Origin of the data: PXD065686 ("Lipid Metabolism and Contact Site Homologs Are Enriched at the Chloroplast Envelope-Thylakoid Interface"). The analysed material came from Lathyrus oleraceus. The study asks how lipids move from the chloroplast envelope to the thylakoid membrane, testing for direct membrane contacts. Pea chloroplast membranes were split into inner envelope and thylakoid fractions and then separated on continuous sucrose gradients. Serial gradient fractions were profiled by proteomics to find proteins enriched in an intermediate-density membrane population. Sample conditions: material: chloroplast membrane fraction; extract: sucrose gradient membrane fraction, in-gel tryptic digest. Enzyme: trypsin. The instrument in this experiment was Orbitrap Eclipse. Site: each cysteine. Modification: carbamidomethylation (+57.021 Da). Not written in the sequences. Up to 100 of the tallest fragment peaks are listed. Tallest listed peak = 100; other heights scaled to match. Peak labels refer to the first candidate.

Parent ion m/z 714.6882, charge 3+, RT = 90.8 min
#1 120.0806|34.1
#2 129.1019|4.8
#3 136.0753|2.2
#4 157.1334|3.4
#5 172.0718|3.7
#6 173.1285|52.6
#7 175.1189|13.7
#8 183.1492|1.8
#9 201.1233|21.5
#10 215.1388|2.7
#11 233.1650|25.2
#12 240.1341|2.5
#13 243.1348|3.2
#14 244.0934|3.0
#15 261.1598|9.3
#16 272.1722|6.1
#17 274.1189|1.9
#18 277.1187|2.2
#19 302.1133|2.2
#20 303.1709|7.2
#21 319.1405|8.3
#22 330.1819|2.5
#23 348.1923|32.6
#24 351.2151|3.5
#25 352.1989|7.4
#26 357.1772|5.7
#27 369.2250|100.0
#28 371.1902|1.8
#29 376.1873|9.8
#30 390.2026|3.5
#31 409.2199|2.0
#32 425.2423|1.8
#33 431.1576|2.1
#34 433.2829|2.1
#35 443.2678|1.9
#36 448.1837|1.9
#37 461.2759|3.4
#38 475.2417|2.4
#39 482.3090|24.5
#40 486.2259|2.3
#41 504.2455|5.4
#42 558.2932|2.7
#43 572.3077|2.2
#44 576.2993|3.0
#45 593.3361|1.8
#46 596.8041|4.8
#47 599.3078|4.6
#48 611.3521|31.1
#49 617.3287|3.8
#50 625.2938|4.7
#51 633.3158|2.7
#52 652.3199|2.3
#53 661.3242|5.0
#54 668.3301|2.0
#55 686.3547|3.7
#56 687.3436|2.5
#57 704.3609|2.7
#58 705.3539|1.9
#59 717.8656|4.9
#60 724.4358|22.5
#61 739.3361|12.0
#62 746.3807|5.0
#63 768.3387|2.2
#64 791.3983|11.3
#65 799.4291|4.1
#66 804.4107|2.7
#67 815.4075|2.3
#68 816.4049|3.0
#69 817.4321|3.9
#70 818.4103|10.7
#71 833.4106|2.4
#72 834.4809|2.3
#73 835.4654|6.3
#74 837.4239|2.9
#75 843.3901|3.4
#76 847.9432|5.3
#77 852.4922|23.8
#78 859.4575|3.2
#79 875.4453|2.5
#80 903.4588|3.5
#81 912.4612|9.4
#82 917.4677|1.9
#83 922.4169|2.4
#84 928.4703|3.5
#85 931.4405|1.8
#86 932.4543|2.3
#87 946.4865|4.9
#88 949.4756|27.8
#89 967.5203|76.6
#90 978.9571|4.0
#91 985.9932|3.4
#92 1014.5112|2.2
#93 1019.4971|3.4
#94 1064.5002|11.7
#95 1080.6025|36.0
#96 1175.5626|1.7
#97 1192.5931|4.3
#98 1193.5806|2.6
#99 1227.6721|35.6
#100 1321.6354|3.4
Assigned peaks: 175.12 y1, 409.22 y3, 625.29 y5, 739.34 y6, 949.48 y8, 475.24 y8 2+, 1064.50 y9, 1192.59 y10, 596.80 y10 2+, 1321.64 y11, 661.32 y11 2+, 717.87 y12 2+, 791.40 y13 2+, 847.94 y14 2+, 912.46 y15 2+, 985.99 y16 2+, 1014.51 y17 2+, 172.07 b2, 319.14 b3, 448.18 b4, 1193.58 b10, 652.32 y11-H2O 2+, 903.46 y15-H2O 2+, 302.11 b3-NH3, 431.16 b4-NH3, 932.45 b8-H2O, 1175.56 b10-H2O, 390.20 internal FEL, 120.08 F immonium, 136.08 Y immonium
Leading candidate: NGFELFLEKDPLNSEAYR
Posterior probability: 0.99
Other contenders: none in contention
Modifications: none
Formula: C97H144N24O31
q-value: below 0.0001
From protein: Protein SLOW GREEN 1, chloroplastic (KIW84_061846, A0A9D5A7H0)
Location: 214-231